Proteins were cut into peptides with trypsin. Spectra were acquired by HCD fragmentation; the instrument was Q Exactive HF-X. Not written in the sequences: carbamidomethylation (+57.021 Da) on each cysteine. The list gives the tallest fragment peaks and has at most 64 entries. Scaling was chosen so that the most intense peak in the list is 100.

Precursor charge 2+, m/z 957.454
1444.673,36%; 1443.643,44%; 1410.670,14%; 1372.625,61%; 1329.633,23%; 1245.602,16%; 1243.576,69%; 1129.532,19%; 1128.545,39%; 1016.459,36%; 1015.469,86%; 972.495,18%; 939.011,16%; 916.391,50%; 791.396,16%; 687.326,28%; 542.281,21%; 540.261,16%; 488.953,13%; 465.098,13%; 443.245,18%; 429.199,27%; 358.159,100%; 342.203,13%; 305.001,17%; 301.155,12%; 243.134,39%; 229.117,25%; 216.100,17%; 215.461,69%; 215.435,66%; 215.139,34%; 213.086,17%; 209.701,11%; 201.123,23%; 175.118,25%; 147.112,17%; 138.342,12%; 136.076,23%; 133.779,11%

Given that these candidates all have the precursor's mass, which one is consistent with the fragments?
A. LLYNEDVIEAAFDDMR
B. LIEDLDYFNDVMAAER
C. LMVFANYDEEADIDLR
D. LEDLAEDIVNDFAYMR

It's D: LEDLAEDIVNDFAYMR. b and y ions with a match: 1 for A, 2 for B, 1 for C and 12 for D.

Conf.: 99%
Annotation:
  136.076 imm Y
  175.118 y1
  201.123 int. DL-CO
  215.139 a2
  229.117 int. DL
  243.134 b2
  358.159 b3
  429.199 int. EDLA
  540.261 y4
  542.281 b5
  687.326 y5
  916.391 y7
  1015.469 y8
  1128.545 y9
  1243.576 y10
  1372.625 y11
  1443.643 y12